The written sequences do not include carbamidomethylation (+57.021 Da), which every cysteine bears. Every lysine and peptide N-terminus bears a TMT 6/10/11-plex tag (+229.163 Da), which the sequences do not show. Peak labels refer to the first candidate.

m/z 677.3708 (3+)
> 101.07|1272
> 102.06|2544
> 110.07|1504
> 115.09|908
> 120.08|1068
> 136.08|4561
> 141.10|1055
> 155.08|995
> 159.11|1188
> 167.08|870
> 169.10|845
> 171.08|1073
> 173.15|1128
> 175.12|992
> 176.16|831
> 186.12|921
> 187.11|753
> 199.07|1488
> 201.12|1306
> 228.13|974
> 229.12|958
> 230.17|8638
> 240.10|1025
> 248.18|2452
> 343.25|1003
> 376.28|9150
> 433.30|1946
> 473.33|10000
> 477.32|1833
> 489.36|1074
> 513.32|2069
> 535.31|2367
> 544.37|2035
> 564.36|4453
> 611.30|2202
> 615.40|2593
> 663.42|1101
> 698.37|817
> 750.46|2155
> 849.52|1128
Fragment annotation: none
What it could be: no reliable match
Neutral mass: 2029.091 Da

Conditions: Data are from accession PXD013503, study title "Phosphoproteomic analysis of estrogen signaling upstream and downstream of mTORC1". Source organism: Homo sapiens. Spectra from Q Exactive.